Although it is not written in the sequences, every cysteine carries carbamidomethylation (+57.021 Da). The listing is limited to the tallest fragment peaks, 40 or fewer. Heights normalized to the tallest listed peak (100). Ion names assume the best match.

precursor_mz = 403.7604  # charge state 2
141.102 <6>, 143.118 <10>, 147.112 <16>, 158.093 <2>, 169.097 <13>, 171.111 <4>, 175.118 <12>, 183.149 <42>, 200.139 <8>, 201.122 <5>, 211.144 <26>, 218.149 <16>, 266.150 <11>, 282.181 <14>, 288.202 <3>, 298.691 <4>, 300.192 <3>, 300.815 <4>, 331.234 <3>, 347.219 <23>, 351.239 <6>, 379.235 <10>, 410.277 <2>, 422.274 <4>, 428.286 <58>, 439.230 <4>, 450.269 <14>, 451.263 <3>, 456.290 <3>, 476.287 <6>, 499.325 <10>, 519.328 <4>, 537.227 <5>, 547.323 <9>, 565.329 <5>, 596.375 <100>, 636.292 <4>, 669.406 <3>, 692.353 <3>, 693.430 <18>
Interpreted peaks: 147.112 -> y1 +K | 218.149 -> y2 +A | 331.234 -> y3 +L | 428.286 -> y4 +P | 499.325 -> y5 +A | 596.375 -> y6 +P | 298.691 -> y6²⁺ | 693.430 -> y7 +P | 347.219 -> y7²⁺ | 211.144 -> b2 +IP | 379.235 -> b4 +PA | 476.287 -> b5 +P | 200.139 -> y2-H2O | 201.122 -> y2-NH3 | 410.277 -> y4-H2O | 183.149 -> a2 | 351.239 -> a4 | 141.102 -> int PA-CO | 169.097 -> int PA | 266.150 -> int PPA | 282.181 -> int APL | 450.269 -> int PAPLA | 547.323 -> int PPAPLA
Possible sequences:
1. IPPAPLAK (0.99)
PTMs: none; Precursor mass error: +0.1 ppm; Intensity explained: 85%; Cleavages seen: 7 of 7; Protein match: Hydroxymethylglutaryl-CoA synthase, mitochondrial (Hmgcs2, P22791); Protein positions: 39-46; Neutral mass: 805.506 Da; Specificity: one end was not made by the enzyme; Order not shown by the fragments: none

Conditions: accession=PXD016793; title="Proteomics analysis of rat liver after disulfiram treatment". The sample originates from Rattus norvegicus. The study asks how long-term dietary disulfiram changes the liver proteome in relation to its anti-obesity effects. Male Sprague-Dawley rats were fed standard diet alone or supplemented with a low or high dose of disulfiram for 12 weeks (8 per group). Livers were analysed by label-free proteomics. Cleaved with trypsin. MS instrument: Q Exactive | fragmentation: HCD.